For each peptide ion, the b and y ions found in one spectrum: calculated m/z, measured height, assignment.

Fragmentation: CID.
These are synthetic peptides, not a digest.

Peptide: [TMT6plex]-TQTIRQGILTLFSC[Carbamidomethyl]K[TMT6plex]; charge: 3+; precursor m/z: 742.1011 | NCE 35
331.2179 | 9 (b1+); 376.2757 | 31 (y1+); 385.7071 | 6 (y4++); 415.2583 | 14 (b5++); 442.2491 | 3 (y5++); 459.2765 | 6 (b2+); 479.2876 | 3 (b6++); 507.7983 | 9 (b7++); 536.3064 | 34 (y2+); 549.3149 | 57 (y7++)
560.3242 | 9 (b3+); 564.3403 | 29 (b8++); 605.8570 | 9 (y8++); 620.8824 | 43 (b9++); 623.3384 | 86 (y3+); 634.3677 | 3 (y9++); 671.4062 | 74 (b10++); 673.4082 | 14 (b4+); 698.3970 | 14 (y10++); 727.9482 | 100 (b11++)
770.4068 | 80 (y4+); 776.4476 | 6 (y11++); 801.4825 | 71 (b12++); 829.5093 | 9 (b5+); 832.9896 | 11 (y12++); 844.9985 | 34 (b13++); 883.4909 | 40 (y5+); 925.0138 | 14 (b14++); 947.5427 | 37 (y14++); 984.5386 | 26 (y6+)
1097.6227 | 11 (y7+); 1127.6735 | 6 (b8+); 1267.7281 | 6 (y9+); 1341.8052 | 3 (b10+); 1395.7867 | 3 (y10+); 1454.8893 | 9 (b11+)

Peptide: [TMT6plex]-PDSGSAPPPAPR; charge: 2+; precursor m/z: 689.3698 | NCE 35
272.1717 | 5 (y2+); 343.2088 | 1 (y3+); 353.2057 | 1 (y7++); 440.2616 | 4 (y4+); 442.2499 | 100 (b2+); 529.2819 | 10 (b3+); 537.3143 | 5 (y5+); 586.3034 | 5 (b4+); 634.3671 | 39 (y6+); 673.3354 | 15 (b5+)
705.4042 | 5 (y7+); 744.3726 | 41 (b6+); 792.4363 | 3 (y8+); 841.4253 | 6 (b7+); 849.4577 | 6 (y9+); 936.4897 | 39 (y10+); 938.4781 | 34 (b8+); 1035.5309 | 2 (b9+); 1051.5167 | 2 (y11+); 1106.5680 | 6 (b10+)
1203.6207 | 4 (b11+)

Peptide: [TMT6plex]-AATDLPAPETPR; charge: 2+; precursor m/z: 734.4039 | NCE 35
272.1717 | 2 (y2+); 301.2073 | 7 (b1+); 372.2444 | 6 (b2+); 373.2194 | 10 (y3+); 473.2921 | 5 (b3+); 588.3190 | 100 (b4+); 599.3148 | 7 (y5+); 670.3519 | 2 (y6+); 701.4031 | 23 (b5+); 767.4046 | 26 (y7+)
798.4559 | 3 (b6+); 869.4930 | 17 (b7+); 880.4887 | 85 (y8+); 995.5156 | 4 (y9+); 1095.5884 | 9 (b9+); 1096.5634 | 10 (y10+); 1167.6005 | 8 (y11+); 1196.6360 | 3 (b10+); 1293.6888 | 1 (b11+)

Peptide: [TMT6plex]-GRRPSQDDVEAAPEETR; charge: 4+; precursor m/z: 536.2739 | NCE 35
276.1666 | 5 (y2+); 316.1559 | 34 (y5++); 342.8596 | 4 (b7+++); 351.6745 | 3 (y6++); 381.2019 | 14 (b8+++); 405.2092 | 3 (y3+); 414.2247 | 2 (b9+++); 457.2389 | 12 (b10+++); 480.9179 | 29 (b11+++); 504.5970 | 100 (b12+++)
513.7858 | 1 (b7++); 571.2992 | 3 (b8++); 579.9621 | 2 (b14+++); 620.8334 | 1 (b9++); 622.9763 | 7 (b15+++); 631.3046 | 37 (y5+); 685.3547 | 5 (b10++); 702.3417 | 2 (y6+); 720.8733 | 15 (b11++); 756.3918 | 21 (b12++)
773.3788 | 2 (y7+); 1001.4898 | 1 (y9+)

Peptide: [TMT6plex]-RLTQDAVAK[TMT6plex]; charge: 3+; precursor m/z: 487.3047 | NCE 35
273.6943 | 1 (y3++); 300.7052 | 2 (b3++); 364.7345 | 2 (b4++); 366.7263 | 2 (y5++); 376.2757 | 28 (y1+); 386.2713 | 17 (b1+); 422.2479 | 100 (b5++); 430.7556 | 4 (y6++); 447.3128 | 34 (y2+); 457.7665 | 21 (b6++)
481.2794 | 23 (y7++); 499.3554 | 3 (b2+); 507.3007 | 14 (b7++); 542.8193 | 6 (b8++); 546.3813 | 12 (y3+); 600.4031 | 2 (b3+); 617.4184 | 39 (y4+); 732.4453 | 2 (y5+); 843.4886 | 2 (b5+); 914.5257 | 2 (b6+)

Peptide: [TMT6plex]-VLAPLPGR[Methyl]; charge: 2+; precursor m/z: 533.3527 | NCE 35
189.1346 | 3 (y1+); 312.6950 | 14 (y6++); 329.2386 | 76 (b1+); 343.2088 | 14 (y3+); 442.3227 | 75 (b2+); 456.2929 | 3 (y4+); 513.3598 | 73 (b3+); 553.3456 | 91 (y5+); 610.4125 | 12 (b4+); 624.3828 | 61 (y6+)
723.4966 | 84 (b5+); 737.4669 | 100 (y7+); 820.5494 | 1 (b6+); 877.5709 | 21 (b7+)

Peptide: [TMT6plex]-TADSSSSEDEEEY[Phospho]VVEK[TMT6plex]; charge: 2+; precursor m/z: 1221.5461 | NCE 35
376.2757 | 24 (y1+); 402.2550 | 7 (b2+); 505.3183 | 21 (y2+); 517.2819 | 91 (b3+); 604.3867 | 37 (y3+); 691.3460 | 20 (b5+); 703.4551 | 15 (y4+); 724.8234 | 11 (y9++); 778.3781 | 14 (b6+); 789.3447 | 12 (y10++)
865.4100 | 8 (b7+); 876.3767 | 3 (y12++); 946.4848 | 29 (y5+); 963.4088 | 2 (y14++); 994.4526 | 22 (b8+); 1020.9222 | 3 (y15++); 1056.4408 | 5 (y16++); 1075.5275 | 15 (y6+); 1109.4796 | 100 (b9+); 1204.5699 | 23 (y7+)
1238.5222 | 16 (b10+); 1333.6125 | 6 (y8+); 1367.5648 | 20 (b11+); 1448.6395 | 23 (y9+); 1496.6074 | 12 (b12+); 1577.6821 | 3 (y10+); 1664.7141 | 11 (y11+); 1739.6371 | 10 (b13+); 1751.7462 | 10 (y12+); 1838.7782 | 21 (y13+)
1925.8103 | 54 (y14+); 1937.7738 | 10 (b15+)